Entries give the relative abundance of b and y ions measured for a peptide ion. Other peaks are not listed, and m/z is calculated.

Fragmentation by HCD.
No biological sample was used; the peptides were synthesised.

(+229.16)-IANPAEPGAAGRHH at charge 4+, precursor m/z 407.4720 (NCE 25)
156.0768[17] <y1>;
268.1404[10] <y8³⁺>;
289.1513[2] <y5²⁺>;
293.1357[1] <y2>;
324.6699[3] <y6²⁺>;
343.2543[9] <b1>;
353.1806[9] <y7²⁺>;
367.1846[19] <y11³⁺>;
401.7070[73] <y8²⁺>;
414.2914[15] <b2>;
466.2283[10] <y9²⁺>;
501.7468[7] <y10²⁺>;
506.2582[7] <y4>;
528.3343[100] <b3>;
550.2732[7] <y11²⁺>;
577.2953[7] <y5>;
648.3325[4] <y6>;
696.4242[4] <b5>;
705.3539[9] <y7>;
802.4067[3] <y8>;
825.4668[2] <b6>

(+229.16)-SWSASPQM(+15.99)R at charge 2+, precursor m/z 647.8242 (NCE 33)
175.1190[73] <y1>;
317.2022[61] <b1>;
503.2816[26] <b2>;
547.2657[10] <y4>;
590.3136[19] <b3>;
634.2977[7] <y5>;
661.3507[38] <b4>;
705.3348[6] <y6>;
748.3827[100] <b5>;
792.3669[11] <y7>;
973.4941[30] <b7>;
978.4462[10] <y8>

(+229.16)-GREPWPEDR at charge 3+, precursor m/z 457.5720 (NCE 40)
175.1190[100] <y1>;
222.1500[31] <b2²⁺>;
258.6243[5] <y4²⁺>;
286.6713[9] <b3²⁺>;
287.1917[6] <b1>;
290.1459[39] <y2>;
335.1977[7] <b4²⁺>;
400.1903[1] <y6²⁺>;
419.1885[9] <y3>;
428.2374[14] <b5²⁺>;
443.2928[3] <b2>;
476.7637[3] <b6²⁺>;
516.2413[71] <y4>;
541.2850[6] <b7²⁺>;
572.3354[1] <b3>;
598.7985[7] <b8²⁺>;
669.3881[3] <b4>;
702.3206[7] <y5>;
799.3734[22] <y6>;
855.4675[2] <b5>;
928.4159[3] <y7>

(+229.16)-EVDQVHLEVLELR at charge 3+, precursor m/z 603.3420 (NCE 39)
175.1190[30] <y1>;
288.2030[65] <y2>;
359.2128[12] <b1>;
417.2456[6] <y3>;
458.2812[13] <b2>;
469.2507[54] <b6²⁺>;
504.7955[19] <y8²⁺>;
525.7927[12] <b7²⁺>;
530.3297[14] <y4>;
573.3082[77] <b3>;
590.3140[50] <b8²⁺>;
629.3981[29] <y5>;
639.8482[13] <b9²⁺>;
696.3903[2] <b10²⁺>;
701.3668[100] <b4>;
758.4407[63] <y6>;
760.9116[2] <b11²⁺>;
800.4351[74] <b5>;
871.5247[65] <y7>;
937.4941[2] <b6>;
1008.5837[21] <y8>;
1107.6521[2] <y9>

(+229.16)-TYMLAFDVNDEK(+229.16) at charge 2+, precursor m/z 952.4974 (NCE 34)
331.2179[80] <b1>;
376.2757[100] <y1>;
494.2812[50] <b2>;
505.3183[84] <y2>;
620.3453[19] <y3>;
625.3217[80] <b3>;
734.3882[28] <y4>;
738.4058[73] <b4>;
809.4429[53] <b5>;
833.4566[44] <y5>;
948.4836[34] <y6>;
1071.5382[50] <b7>;
1095.5520[40] <y7>;
1166.5891[65] <y8>;
1399.6765[26] <b10>

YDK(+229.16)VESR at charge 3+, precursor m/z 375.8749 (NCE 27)
175.1190[50] <y1>;
262.1510[56] <y2>;
279.0975[20] <b2>;
318.6814[10] <b3²⁺>;
391.1936[47] <y3>;
424.2636[83] <y5²⁺>;
481.7770[100] <y6²⁺>;
490.2620[29] <y4>;
636.3555[24] <b3>

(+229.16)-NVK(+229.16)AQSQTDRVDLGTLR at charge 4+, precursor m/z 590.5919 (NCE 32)
175.1190[50] <y1>;
465.2800[50] <y8²⁺>;
529.6387[25] <b10³⁺>;
559.3562[50] <y5>;
601.0038[100] <b12³⁺>;
715.9038[25] <b9²⁺>

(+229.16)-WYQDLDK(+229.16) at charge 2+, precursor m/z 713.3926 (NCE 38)
376.2757[100] <y1>;
416.2495[58] <b1>;
491.3027[19] <y2>;
579.3129[21] <b2>;
604.3867[38] <y3>;
707.3714[13] <b3>;
719.4137[18] <y4>;
822.3984[37] <b4>;
847.4723[12] <y5>;
935.4824[5] <b5>;
1010.5356[22] <y6>;
1050.5094[19] <b6>

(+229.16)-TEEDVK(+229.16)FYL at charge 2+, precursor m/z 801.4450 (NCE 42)
295.1652[1] <y2>;
331.2179[19] <b1>;
460.2605[22] <b2>;
580.8318[22] <b6²⁺>;
589.3031[14] <b3>;
654.3660[9] <b7²⁺>;
704.3300[100] <b4>;
735.8976[2] <b8²⁺>;
799.4915[14] <y4>;
803.3984[22] <b5>;
898.5599[11] <y5>;
1013.5869[3] <y6>;
1142.6295[2] <y7>;
1271.6721[2] <y8>

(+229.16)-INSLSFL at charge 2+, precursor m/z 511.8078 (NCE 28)
132.1019[23] <y1>;
279.1703[48] <y2>;
457.2972[7] <b2>;
544.3292[40] <b3>;
657.4133[49] <b4>;
744.4453[100] <b5>;
891.5137[24] <b6>